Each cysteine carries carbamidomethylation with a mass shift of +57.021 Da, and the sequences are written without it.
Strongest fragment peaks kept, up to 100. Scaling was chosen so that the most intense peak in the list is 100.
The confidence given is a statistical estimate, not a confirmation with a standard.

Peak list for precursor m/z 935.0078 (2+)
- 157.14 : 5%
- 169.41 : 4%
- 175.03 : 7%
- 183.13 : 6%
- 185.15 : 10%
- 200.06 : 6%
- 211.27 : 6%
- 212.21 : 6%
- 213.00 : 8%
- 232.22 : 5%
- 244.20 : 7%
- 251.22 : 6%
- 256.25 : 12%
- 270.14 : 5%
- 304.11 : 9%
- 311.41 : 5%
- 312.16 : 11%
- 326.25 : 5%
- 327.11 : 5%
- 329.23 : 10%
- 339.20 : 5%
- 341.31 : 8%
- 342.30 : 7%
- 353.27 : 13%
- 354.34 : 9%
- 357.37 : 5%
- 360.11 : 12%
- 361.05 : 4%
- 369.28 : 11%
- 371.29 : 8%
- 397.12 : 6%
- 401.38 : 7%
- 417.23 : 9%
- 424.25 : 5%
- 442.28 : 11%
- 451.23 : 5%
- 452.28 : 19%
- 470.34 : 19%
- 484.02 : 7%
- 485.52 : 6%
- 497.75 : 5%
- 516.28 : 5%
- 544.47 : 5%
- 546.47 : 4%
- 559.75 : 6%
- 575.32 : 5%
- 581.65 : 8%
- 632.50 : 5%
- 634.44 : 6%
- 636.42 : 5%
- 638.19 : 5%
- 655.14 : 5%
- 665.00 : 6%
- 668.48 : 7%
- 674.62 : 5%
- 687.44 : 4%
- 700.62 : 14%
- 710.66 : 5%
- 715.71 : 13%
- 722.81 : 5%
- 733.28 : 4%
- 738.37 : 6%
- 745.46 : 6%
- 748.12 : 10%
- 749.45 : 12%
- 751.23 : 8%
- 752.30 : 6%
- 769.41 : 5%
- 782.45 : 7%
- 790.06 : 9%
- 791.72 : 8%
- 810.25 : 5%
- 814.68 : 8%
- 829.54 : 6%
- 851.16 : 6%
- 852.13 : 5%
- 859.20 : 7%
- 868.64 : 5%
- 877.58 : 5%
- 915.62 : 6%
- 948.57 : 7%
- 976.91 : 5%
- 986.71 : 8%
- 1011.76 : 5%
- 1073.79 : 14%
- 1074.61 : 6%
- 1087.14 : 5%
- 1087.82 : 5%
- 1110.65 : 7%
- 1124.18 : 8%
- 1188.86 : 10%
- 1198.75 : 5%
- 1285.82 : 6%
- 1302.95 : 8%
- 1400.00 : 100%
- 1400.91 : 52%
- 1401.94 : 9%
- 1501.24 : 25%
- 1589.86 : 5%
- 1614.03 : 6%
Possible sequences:
1) VGVLTPNDSATVQAVIER: 0.99
Modified residues: none | Elemental formula: C80H137N23O28 | Calculated monoisotopic mass: 1868.0003 Da | Error: +0.4 ppm | Bonds covered: 12 of 17 | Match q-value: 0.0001 | Protein match: RNA-binding protein RO60 (rsr, Q9RUW8) | Location: 281-298 | Organism: Deinococcus radiodurans | Precursor neutral mass: 1868.001 Da | Stretches of unproven order: V1-V3, Q13-V15, E17-R18
Fragment matches: y2 (304.11), y3 (417.23), y6 (715.71), y7 (814.68), y8 (915.62), y9 (986.71), y10 (1073.79), y11 (1188.86), y12 (1302.95), y13 (1400.00), y13++ (700.62), y14 (1501.24), y15 (1614.03), b3 (256.25), b4 (369.28), b5 (470.34), y12-NH3 (1285.82), b5-H2O (452.28), a5 (442.28), y10 isotope (1074.61), y13 isotope (1400.91)

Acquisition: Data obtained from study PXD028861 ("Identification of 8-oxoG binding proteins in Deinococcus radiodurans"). The sample material stems from Deinococcus radiodurans R1 = ATCC 13939 = DSM 20539. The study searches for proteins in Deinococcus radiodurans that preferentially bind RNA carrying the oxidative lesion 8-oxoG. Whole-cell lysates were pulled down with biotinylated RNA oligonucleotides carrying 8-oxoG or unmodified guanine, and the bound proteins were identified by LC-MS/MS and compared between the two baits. Recorded for this sample: strain: R1 (ATCC 13939); material: whole-cell lysate; genotype: wild type; treatment: 8-oxoG-modified RNA bait; medium: TGY; time: harvested at OD600 0.8; extract: RNA affinity pull-down eluate. Proteins were cut into peptides with trypsin. Fragmentation: HCD. The fragment scans are low resolution (about ±0.5 m/z).